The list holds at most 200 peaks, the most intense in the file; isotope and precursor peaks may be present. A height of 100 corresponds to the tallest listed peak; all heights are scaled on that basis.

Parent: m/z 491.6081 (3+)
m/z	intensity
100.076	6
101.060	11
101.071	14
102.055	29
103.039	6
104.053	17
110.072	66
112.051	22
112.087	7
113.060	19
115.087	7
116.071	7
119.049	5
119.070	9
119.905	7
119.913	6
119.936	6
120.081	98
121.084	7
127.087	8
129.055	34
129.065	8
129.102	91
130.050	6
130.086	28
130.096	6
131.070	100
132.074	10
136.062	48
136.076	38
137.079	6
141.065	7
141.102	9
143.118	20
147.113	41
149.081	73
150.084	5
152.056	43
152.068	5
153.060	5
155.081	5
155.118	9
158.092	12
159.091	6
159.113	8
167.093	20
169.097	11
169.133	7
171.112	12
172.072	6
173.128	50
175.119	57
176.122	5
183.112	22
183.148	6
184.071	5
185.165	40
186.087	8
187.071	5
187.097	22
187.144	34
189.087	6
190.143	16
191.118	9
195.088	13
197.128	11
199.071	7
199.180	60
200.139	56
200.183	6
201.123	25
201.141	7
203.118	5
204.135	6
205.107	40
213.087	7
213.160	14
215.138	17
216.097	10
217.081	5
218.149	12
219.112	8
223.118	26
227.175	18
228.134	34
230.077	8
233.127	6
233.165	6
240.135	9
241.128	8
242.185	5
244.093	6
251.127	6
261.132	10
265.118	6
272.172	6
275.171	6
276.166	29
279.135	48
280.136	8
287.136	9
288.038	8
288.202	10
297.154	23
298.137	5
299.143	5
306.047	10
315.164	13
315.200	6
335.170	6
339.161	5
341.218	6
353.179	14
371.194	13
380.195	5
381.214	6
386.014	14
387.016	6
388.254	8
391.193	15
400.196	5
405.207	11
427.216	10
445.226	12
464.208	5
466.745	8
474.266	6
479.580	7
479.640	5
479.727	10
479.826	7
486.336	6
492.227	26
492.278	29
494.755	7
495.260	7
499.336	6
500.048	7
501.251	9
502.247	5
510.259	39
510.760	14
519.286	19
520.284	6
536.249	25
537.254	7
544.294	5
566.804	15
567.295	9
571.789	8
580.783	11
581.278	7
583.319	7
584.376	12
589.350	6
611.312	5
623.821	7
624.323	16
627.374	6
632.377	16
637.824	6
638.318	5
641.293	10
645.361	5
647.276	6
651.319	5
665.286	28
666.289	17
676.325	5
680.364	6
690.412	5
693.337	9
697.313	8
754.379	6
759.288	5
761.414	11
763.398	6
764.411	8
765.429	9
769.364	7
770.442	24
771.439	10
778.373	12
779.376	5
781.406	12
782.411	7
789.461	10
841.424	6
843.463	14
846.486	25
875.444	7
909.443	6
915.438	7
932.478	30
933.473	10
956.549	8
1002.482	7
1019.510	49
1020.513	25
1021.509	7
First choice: ILNLSGNELKSER
P(correct): 99%
PTMs: none; Calculated mass: 1471.7995 Da; Matched intensity: 18%; Cleavages seen: 10 of 12; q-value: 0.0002; Taxon: Homo sapiens; Observed mass: 1471.802 Da
Fragment annotation:
* 102.06 = imm(E)
* 112.09 = imm(R-NH3)
* 158.09 = y1-NH3
* 175.12 = y1
* 176.12 = y1 isotope
* 187.10 = y3-H2O++
* 199.18 = a2
* 200.18 = a2 isotope
* 227.18 = b2
* 287.14 = y2-NH3
* 341.22 = b3
* 381.21 = y6++
* 391.19 = y3
* 466.75 = y8++
* 501.25 = y9-H2O++
* 510.26 = y9++
* 510.76 = y9++ isotope
* 519.29 = y4
* 566.80 = y10++
* 623.82 = y11++
* 632.38 = y5
* 680.36 = y12++
* 761.41 = y6
* 932.48 = y8
* 933.47 = y8 isotope
* 1002.48 = y9-NH3
* 1019.51 = y9
* 1020.51 = y9 isotope
* 1021.51 = y9 2nd isotope

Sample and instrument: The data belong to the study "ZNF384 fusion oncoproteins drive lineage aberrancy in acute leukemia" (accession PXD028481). The sample was sourced from Homo sapiens. The peptides come from proteins digested with trypsin. The peptide ions were fragmented by HCD; the mass spectrometer was Q Exactive.